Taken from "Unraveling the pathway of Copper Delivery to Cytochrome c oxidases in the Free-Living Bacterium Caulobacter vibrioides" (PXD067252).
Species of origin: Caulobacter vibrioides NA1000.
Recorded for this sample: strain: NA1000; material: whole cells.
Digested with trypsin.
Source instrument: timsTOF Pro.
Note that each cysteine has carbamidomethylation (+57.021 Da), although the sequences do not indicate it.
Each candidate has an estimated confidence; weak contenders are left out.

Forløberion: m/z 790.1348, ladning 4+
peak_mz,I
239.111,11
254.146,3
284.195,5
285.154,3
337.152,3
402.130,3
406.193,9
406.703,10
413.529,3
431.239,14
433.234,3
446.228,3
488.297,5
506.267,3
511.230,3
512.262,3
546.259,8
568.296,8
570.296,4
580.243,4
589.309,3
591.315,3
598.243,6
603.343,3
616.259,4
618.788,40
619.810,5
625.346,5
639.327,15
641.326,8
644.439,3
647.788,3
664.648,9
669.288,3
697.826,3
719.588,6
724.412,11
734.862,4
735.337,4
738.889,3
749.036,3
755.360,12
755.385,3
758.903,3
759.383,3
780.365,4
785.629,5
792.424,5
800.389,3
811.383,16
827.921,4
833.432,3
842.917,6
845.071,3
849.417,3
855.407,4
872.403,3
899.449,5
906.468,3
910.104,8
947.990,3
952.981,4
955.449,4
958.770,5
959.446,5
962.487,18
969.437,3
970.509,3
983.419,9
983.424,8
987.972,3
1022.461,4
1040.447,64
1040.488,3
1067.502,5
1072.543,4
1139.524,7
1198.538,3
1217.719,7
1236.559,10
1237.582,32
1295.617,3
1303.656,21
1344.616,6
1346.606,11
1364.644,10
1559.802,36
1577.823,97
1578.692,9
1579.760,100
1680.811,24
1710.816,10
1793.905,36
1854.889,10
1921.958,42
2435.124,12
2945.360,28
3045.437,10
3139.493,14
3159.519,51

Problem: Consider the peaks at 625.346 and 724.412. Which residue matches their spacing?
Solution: Measured gap 99.066 versus residue mass 99.068: a match to valine (V).

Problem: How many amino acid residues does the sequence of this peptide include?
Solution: Its length is 31 residues.

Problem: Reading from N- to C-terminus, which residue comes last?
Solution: Arginine, symbol R.

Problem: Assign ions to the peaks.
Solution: y4 at 431.24; y5 +H at 568.30; y6 +A at 639.33; y8 +GD at 811.38; y8^2+ at 406.19; y10 +GD at 983.42; y11 +G at 1040.45; y12 +V at 1139.52; y13 +P at 1236.56; y13^2+ at 618.79; y14 +Q at 1364.64; y18 at 1854.89; y19^3+ +H at 664.65; y25^3+ at 845.07; y28^3+ +FGH at 958.77; y29 +A at 2945.36; b3 +IVA at 284.20; b6 +FGH at 625.35; b7 +V at 724.41; b13 at 1303.66; b16 +YDV at 1680.81; b17 +L at 1793.91; b18 +Q at 1921.96; b18^3+ at 641.33; b26^2+ at 1295.62; y14-H2O at 1346.61; y19-NH3^2+ at 987.97; b18-NH3^2+ at 952.98; parent-H2O^4+ at 785.63

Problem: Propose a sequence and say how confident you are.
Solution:
#1 IVAFGHVGDGNVHYDVLQPVGGDGDAHGAQR (prob. 99%)